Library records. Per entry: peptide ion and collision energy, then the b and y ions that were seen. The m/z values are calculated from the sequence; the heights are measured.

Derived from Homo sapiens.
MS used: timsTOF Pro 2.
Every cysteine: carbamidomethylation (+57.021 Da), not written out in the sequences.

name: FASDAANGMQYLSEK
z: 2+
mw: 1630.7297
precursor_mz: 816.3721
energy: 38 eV
mass/charge|Relative|label
363.187|768|y3
421.172|938|b4
476.271|415|y4
492.209|430|b5
563.246|722|b6
767.393|169|y6
865.351|169|b9
898.434|999|y7
955.455|938|y8
1069.498|154|y9
1140.535|169|y10
1211.573|430|y11
1326.599|169|y12

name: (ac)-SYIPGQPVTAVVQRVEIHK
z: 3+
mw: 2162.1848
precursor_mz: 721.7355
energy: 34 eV
mass/charge|Relative|label
293.113|297|b2
397.256|129|y3
406.197|221|b3
503.250|80|b4
526.298|150|y4
554.335|135|y9(2+)
589.854|67|y10(2+)
625.367|178|y5
640.378|196|y11(2+)
738.438|92|y13(2+)
802.468|31|y14(2+)
830.978|169|y15(2+)
879.505|999|y16(2+)
884.451|224|b8
909.526|31|y7
936.047|211|y17(2+)
1008.595|34|y8
1107.663|83|y9
1155.604|34|b11
1178.700|113|y10
1279.748|80|y11
1378.817|74|y12
1475.869|74|y13

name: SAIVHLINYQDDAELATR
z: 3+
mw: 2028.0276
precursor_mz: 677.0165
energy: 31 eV
mass/charge|Relative|label
272.160|289|b3
276.167|315|y2
347.204|959|y3
371.229|565|b4
424.753|828|b8(2+)
460.288|565|y4
508.288|342|b5
570.314|868|b10(2+)
589.330|959|y5
621.372|670|b6
627.828|841|b11(2+)
660.367|999|y6
734.456|315|b7
775.394|880|y7
785.381|355|b14(2+)
829.910|513|y14(2+)
848.499|131|b8
890.421|355|y8
1011.562|394|b9
1018.480|289|y9
1139.621|381|b10
1569.754|329|b14

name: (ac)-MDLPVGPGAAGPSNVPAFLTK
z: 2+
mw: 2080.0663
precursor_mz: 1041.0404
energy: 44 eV
mass/charge|Relative|label
248.160|228|y2
289.085|467|b2
361.245|250|y3
402.169|999|b3
499.222|793|b4
508.313|239|y4
598.291|250|b5
655.312|478|b6
676.403|706|y6
752.365|293|b7
775.471|152|y7
809.386|217|b8
880.423|250|b9
1073.599|119|y10
1130.620|673|y11
1201.658|369|y12
1272.695|130|y13
1405.678|109|b15
1426.769|586|y15
1483.790|727|y16
1679.911|597|y18

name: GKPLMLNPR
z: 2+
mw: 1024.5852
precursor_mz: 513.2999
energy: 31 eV
mass/charge|Relative|label
283.176|122|b3
386.215|232|y3
499.299|540|y4
527.301|128|b5
630.339|999|y5
743.423|389|y6
840.476|552|y7

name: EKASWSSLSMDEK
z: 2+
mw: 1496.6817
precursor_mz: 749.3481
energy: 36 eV
mass/charge|Relative|label
258.145|220|b2
276.155|550|y2
329.182|586|b3
391.182|275|y3
416.214|275|b4
522.223|92|y4
602.293|403|b5
609.255|568|y5
689.325|403|b6
722.339|202|y6
809.371|522|y7
896.403|202|y8
976.473|394|b9
1082.482|101|y9
1169.514|632|y10
1222.541|367|b11
1240.551|999|y11
1351.583|229|b12

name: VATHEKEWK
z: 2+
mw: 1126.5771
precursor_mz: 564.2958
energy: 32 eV
mass/charge|Relative|label
333.192|549|y2
409.219|999|b4
538.262|749|b5
590.330|966|y4
719.372|183|y5
795.400|166|b7
856.431|416|y6
957.479|616|y7
1028.516|366|y8

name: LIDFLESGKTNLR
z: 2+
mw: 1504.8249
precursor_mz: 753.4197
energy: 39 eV
mass/charge|Relative|label
342.202|154|b3
489.271|676|b4
503.294|815|y4
602.355|154|b5
631.389|538|y5
688.410|645|y6
775.442|999|y7
818.429|338|b7
875.451|522|b8
904.485|784|y8
1017.569|645|y9
1164.637|154|y10
1279.664|338|y11

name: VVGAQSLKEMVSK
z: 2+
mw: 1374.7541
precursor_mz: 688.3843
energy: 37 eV
mass/charge|Relative|label
199.144|269|b2
256.166|430|b3
327.203|870|b4
455.261|999|b5
721.391|419|y6
834.475|687|y7
912.515|107|b9
921.507|269|y8
1043.555|107|b10
1049.566|258|y9
1142.624|258|b11
1177.625|118|y11